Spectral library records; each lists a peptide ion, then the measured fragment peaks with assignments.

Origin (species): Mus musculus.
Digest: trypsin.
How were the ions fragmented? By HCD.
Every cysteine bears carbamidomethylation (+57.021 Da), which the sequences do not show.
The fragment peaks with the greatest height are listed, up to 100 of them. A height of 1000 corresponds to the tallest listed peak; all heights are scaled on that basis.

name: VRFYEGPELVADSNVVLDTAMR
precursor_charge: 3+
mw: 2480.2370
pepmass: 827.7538
mz: [101.072,102.962,108.716,120.081,129.102,136.076,155.082,155.969,159.076,159.092,171.113,175.119,178.053,183.047,184.072,185.165,186.124,187.071,202.082,203.066,213.160,221.128,227.102,239.149,249.124,256.092,256.129,256.177,274.104,276.135,277.119,283.143,284.124,286.138,289.133,301.151,305.570,306.160,317.109,339.202,340.187,355.198,370.136,377.196,388.147,397.209,416.179,425.216,469.202,470.187,475.742,478.244,480.243,482.285,487.214,489.737,496.745,532.282,537.275,546.280,566.307,578.361,586.284,593.271,595.266,595.814,695.349,706.356,732.860,752.372,789.387,805.423,815.405,838.918,839.414,904.492,950.470,978.468,1001.506,1018.531,1024.458,1063.552,1088.538,1091.552,1105.570,1162.623,1190.621,1203.564,1204.568,1220.593,1233.671,1261.656,1273.622,1274.604,1291.634,1376.691,1390.696,1391.717,1577.755,1578.772]
intensity: [31,22,17,88,26,94,19,18,20,20,17,175,18,18,17,59,27,53,102,25,25,113,99,19,22,19,21,16,81,21,20,22,81,42,18,29,174,30,55,21,71,23,23,94,28,24,25,30,28,49,49,423,27,21,107,180,22,29,18,226,46,18,22,347,18,33,190,561,22,170,27,1000,30,68,91,197,24,613,24,160,16,26,27,478,161,80,224,17,21,174,28,85,30,62,187,70,28,23,21,29]
annotation: [null,null,null,"b2-NH3++",null,"imm(Y)","int(GP)",null,"int(EG-CO)",null,"int(VA)","y1+",null,null,"int(SN-H2O)","int(LV-CO)",null,"int(EG)","int(SN)","int(DS)","int(LV)",null,"int(PE)","b2-NH3+",null,"int(ADS-H2O)",null,"b2+","int(ADS)",null,null,"int(SNV-H2O)","int(EGP)","int(VAD)","y2-NH3+","int(SNV)",null,"y2+","int(DSN)",null,"int(PEL)",null,null,"y3+","int(ADSN)","int(GPEL)","int(DSNV)","b7++",null,null,null,"y4+",null,null,null,"b8++",null,null,"b9-H2O++","b9++","b4+",null,null,"y5+",null,"b10++","b5+","y6+",null,"b6+","b14++","y7+",null,"b15++","b15++ iso1","y8+","a8+","b8+","y9-NH3+","y9+",null,"a9+",null,"b9+","y10+","a10+","b10+","y11-NH3+","y11-NH3+ iso1","y11+","a11+","b11+","y12-H2O+","y12-NH3+","y12+","b12+","y13+","y13+ iso1","b14+","b14+ iso1"]
P(correct): 99%

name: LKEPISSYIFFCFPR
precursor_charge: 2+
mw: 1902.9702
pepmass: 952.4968
mz: [102.965,103.022,110.072,120.081,121.126,129.102,134.484,136.076,159.077,171.113,171.263,175.119,178.053,183.149,185.165,185.501,187.108,195.113,197.165,199.107,205.098,209.091,211.144,215.140,216.098,217.850,225.160,227.103,228.134,229.094,233.114,240.135,242.186,243.133,257.112,258.108,268.130,272.172,286.140,292.130,294.181,298.175,305.568,317.218,340.187,353.218,371.229,383.191,419.240,427.216,432.246,454.230,460.217,488.215,507.289,509.302,520.275,525.267,541.222,541.299,558.252,579.270,579.317,586.232,610.350,624.256,654.312,671.338,683.335,715.272,724.392,726.337,758.875,765.390,800.378,804.425,806.440,873.407,878.470,892.477,896.454,915.462,919.501,935.480,986.495,991.553,1074.399,1092.602,1149.550,1206.647,1236.585,1256.207,1323.619,1338.635,1404.795,1437.710,1481.753,1533.748,1534.754,1662.793]
intensity: [44,44,52,210,39,1000,36,124,34,128,44,77,37,504,34,34,35,154,39,39,39,37,297,38,59,36,56,48,62,48,43,223,447,38,36,47,44,71,375,38,42,75,443,66,134,188,592,60,43,39,51,34,55,116,46,58,34,35,41,35,38,76,44,51,55,36,58,51,41,115,69,146,39,53,55,366,118,388,167,41,40,39,38,60,220,57,203,55,218,55,191,38,410,44,34,65,39,515,575,137]
annotation: [null,null,null,"imm(F)",null,null,null,"imm(Y)",null,null,null,"y1+",null,null,null,null,null,null,null,null,null,null,null,null,null,null,"b2-NH3+",null,null,null,null,null,"b2+",null,null,null,null,"y2+",null,null,null,"int(PIS)",null,null,"int(EPI)","b3-H2O+","b3+",null,"y3+","int(EPIS)",null,null,null,null,"b9-H2O++",null,null,null,null,null,null,"y4+",null,null,null,null,null,null,null,null,null,"y5+",null,null,null,null,null,"y6+",null,null,null,null,null,null,"y7+",null,null,null,"y8+",null,"y9+",null,"y10+",null,null,null,null,"y12+","y12+ iso1","y13+"]
P(correct): 99%